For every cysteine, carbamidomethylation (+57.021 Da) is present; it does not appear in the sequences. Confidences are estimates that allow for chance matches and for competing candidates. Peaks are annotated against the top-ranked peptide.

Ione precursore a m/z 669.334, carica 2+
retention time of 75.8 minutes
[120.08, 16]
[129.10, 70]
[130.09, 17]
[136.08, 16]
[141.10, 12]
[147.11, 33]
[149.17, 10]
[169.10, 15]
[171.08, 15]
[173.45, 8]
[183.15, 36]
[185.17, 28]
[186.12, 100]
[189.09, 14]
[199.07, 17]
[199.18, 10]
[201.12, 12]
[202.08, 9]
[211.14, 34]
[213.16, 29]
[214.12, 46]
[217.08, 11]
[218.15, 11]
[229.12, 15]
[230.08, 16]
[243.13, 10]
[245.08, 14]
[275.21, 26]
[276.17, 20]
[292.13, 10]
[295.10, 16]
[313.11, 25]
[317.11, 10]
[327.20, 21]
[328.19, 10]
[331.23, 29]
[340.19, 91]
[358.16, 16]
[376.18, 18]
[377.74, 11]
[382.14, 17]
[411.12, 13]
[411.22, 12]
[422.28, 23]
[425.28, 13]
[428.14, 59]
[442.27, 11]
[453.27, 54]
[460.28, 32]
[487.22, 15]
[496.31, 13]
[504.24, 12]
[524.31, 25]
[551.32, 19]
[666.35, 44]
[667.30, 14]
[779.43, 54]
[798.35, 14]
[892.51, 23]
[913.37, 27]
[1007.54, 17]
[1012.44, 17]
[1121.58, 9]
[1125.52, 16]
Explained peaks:
- immonium F, 120.08
- y1-H2O, 129.10
- y1-NH3, 130.09
- y1, 147.11
- a2, 189.09
- b2-H2O, 199.07
- b2, 217.08
- y2, 275.21
- b3-H2O, 313.11
- SND internal, 317.11
- LDE internal, 358.16
- y3, 422.28
- b4-H2O, 428.14
- y4, 551.32
- y5, 666.35
- y6, 779.43
- y7, 892.51
- y8, 1007.54
- y9, 1121.58
Best match: ESNDLLDEFKK
Match probability: 99%
Modified residues: none; Cleavages seen: 9 of 10; Taxon: Fusobacterium nucleatum; Neutral mass: 1336.653 Da

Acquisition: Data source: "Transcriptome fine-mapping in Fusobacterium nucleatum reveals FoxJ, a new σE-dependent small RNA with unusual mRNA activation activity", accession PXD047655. Derived from Fusobacterium nucleatum subsp. nucleatum ATCC 23726. Recorded for this sample: strain: ATCC 23726; material: cells; genome: NZ_CP028109.1. Peptides were generated by digestion with trypsin. Fragmentation by HCD; spectra measured on Orbitrap Fusion.